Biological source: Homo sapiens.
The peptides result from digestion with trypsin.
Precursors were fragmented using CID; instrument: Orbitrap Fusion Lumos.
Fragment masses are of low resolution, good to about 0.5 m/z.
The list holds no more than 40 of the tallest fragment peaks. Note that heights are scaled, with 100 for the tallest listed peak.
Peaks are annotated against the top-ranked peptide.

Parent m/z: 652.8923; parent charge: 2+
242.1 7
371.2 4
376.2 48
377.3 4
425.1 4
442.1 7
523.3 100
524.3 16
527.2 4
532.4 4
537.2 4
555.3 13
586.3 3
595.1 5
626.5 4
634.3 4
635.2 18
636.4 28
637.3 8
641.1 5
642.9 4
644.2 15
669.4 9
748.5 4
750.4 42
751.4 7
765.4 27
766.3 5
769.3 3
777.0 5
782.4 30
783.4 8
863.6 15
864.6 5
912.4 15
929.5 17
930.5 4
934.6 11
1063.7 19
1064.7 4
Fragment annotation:
b2 242.1
b3 371.2
y1 376.2
y1 iso1 377.3
b4-NH3 425.1
b4 442.1
y2 523.3
y2 iso1 524.3
a5 527.2
y7^2+ 532.4
b5-H2O 537.2
b5 555.3
y3 636.4
y3 iso1 637.3
prec-H2O^2+ 644.2
b6 669.4
y4 750.4
y4 iso1 751.4
b7-NH3 765.4
b7-NH3 iso1 766.3
b7 782.4
b7 iso1 783.4
y5 863.6
y5 iso1 864.6
b8-NH3 912.4
b8 929.5
b8 iso1 930.5
y6 934.6
y7 1063.7
y7 iso1 1064.7
Rank 1: LQEALNLFK[+229.1629] (near certain, 99%)
Formula: C58[13C]4H102N13[15N]O16
Monoisotopic mass: 1303.7703 Da
Precursor mass error: -0.2 ppm
Explained intensity: 90%
Backbone bonds with an ion: 7 of 8
Protein: Guanine nucleotide-binding protein G(s) subunit alpha isoforms short (GNAS, P63092)
Organism: Homo sapiens
Measured neutral mass: 1303.770 Da
Order not shown by the fragments: L1-Q2